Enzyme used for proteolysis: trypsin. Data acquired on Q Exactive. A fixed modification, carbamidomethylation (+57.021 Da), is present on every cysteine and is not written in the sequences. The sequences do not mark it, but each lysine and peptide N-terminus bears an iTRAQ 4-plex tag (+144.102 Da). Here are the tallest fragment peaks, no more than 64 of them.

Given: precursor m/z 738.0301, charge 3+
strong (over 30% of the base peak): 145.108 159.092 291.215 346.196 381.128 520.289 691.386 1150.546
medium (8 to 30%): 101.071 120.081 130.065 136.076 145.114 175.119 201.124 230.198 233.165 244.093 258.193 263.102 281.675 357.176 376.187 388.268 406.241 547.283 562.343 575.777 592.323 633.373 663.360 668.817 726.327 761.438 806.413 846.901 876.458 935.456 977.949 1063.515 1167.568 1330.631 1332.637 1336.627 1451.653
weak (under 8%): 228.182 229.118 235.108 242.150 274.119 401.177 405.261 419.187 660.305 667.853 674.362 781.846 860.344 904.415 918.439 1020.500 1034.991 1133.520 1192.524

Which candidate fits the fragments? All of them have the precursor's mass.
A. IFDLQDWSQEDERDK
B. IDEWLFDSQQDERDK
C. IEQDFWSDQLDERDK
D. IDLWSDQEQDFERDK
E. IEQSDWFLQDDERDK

Final answer: A, IFDLQDWSQEDERDK. b and y ions matched: 24 for A, 11 for B, 9 for C, 8 for D and 9 for E.

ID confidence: very strong, 99%
Identified fragments:
y(1) +K: 291.215
y(2) +D: 406.241
y(3) +R: 562.343
y(3)++: 281.675
y(4) +E: 691.386
y(4)++: 346.196
y(5) +D: 806.413
y(6) +E: 935.456
y(7) +Q: 1063.515
y(8) +S: 1150.546
y(8)++: 575.777
y(9) +W: 1336.627
y(9)++: 668.817
y(10) +D: 1451.653
y(10)++: 726.327
y(12)++ +LQ: 846.901
y(13)++ +D: 904.415
y(14)++ +F: 977.949
b(1) +I: 258.193
b(2) +F: 405.261
b(3) +D: 520.289
b(4) +L: 633.373
b(5) +Q: 761.438
b(6) +D: 876.458
y(4)-NH3: 674.362
y(8)-NH3: 1133.520
y(9)-NH3++: 660.305
y(11)-NH3++: 781.846
a(1): 230.198
int. DL-CO: 201.124
int. DL: 229.118
int. FD-CO: 235.108
int. LQ: 242.150
int. QD: 244.093
int. FD: 263.102
int. WS: 274.119
int. DLQ: 357.176
int. FDL: 376.187
int. DER: 401.177
imm. Q: 101.071
imm. F: 120.081
imm. W: 159.092
whole tag: 145.108